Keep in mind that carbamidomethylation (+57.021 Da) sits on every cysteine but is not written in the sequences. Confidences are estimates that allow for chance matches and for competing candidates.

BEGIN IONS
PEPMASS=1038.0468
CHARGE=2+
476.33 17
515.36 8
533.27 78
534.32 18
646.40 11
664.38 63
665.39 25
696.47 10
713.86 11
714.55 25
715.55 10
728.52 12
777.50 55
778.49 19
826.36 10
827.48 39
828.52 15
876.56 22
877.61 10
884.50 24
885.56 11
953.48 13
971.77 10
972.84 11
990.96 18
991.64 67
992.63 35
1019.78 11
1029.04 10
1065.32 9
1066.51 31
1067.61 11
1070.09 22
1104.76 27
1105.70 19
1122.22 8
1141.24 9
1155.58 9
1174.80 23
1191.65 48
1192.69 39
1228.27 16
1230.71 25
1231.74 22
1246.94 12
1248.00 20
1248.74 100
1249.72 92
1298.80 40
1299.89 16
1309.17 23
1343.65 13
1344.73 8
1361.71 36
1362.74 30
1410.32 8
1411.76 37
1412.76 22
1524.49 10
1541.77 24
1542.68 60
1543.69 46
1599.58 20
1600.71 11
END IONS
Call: VADIMAILGSIDVIMGSVDR - 0.99
Mods: none
Calculated mass: 2074.0802 Da
Precursor mass error: -0.6 ppm
Intensity explained: 79%
Bonds covered: 10 of 19
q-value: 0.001
Measured neutral mass: 2074.079 Da
Residues whose order the peaks leave open: V1-I7, S17-R20
Fragment annotation: 1248.74 is y12, 1249.72 is y12 M+1, 533.27 is y5, 991.64 is y9, 664.38 is y6, 1542.68 is b15, 777.50 is y7, 1191.65 is y11, 1543.69 is b15 M+1, 1298.80 is b13, 827.48 is b8, 1192.69 is y11 M+1, 1411.76 is b14, 1361.71 is y13, 992.63 is y9 M+1, 1362.74 is y13 M+1, 1104.76 is y10, 1230.71 is y12-H2O, 714.55 is b7, 665.39 is y6 M+1, 884.50 is b9, 876.56 is y8, 1231.74 is y12-H2O M+1, 1412.76 is b14 M+1, 1105.70 is y10 M+1, 778.49 is y7 M+1, 534.32 is y5 M+1, 476.33 is y4, 1299.89 is b13 M+1, 828.52 is b8 M+1, 1343.65 is y13-H2O, 953.48 is b10-H2O or y18++, 885.56 is b9 M+1, 646.40 is y6-H2O, 1029.04 is precursor-H2O++, 715.55 is b7 M+1, 696.47 is b7-H2O, 971.77 is b10, 877.61 is y8 M+1, 515.36 is y5-H2O

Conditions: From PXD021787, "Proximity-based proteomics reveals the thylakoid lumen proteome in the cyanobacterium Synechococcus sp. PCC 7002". The study's record names Synechococcus sp. and Picosynechococcus sp. PCC 7002. APEX2 proximity labelling was used to map the thylakoid lumen proteome of the cyanobacterium Synechococcus sp. PCC 7002. Biotinylated proteins from cells expressing lumen-targeted PsbU-APEX2 were compared with those from cells expressing cytoplasmic GFP-APEX2 (two independent samples each) by label-free proteomics. Conditions of this sample: strain: PCC 7002; material: cells; medium: A+ medium, 37 °C, continuous light; treatment: biotin-phenol 2.5 mM 30 min then H2O2 10 mM 1 min (APEX2 labelling); extract: streptavidin enrichment of biotinylated proteins, on-bead trypsin digest. The protein sample was treated with trypsin for digestion. The mass spectrometer was Q Exactive HF-X. The fragment scans are low resolution (about ±0.5 m/z).